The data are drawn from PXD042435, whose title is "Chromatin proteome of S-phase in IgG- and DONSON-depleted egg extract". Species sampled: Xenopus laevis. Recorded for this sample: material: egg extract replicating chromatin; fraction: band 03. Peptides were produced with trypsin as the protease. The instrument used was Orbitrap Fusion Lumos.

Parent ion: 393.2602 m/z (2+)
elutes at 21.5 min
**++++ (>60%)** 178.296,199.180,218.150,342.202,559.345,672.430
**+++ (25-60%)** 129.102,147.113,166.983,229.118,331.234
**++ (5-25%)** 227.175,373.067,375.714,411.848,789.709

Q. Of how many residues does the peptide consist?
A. Residue count: 7.

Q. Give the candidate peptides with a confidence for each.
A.
1) ILDLIAK - firm

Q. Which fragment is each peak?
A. y1 at 147.113, y2 at 218.150, y3 at 331.234, y5 at 559.345, y6 at 672.430, b2 at 227.175, b3 at 342.202, y1-H2O at 129.102, a2 at 199.180, int LD at 229.118

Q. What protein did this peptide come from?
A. Nuclear mitotic apparatus protein 1 isoform X1 (numa1.L, A0A8J0UHA4), residues 668 to 674 (other genes whose proteins hold it: 5).

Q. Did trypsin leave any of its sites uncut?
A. No, none.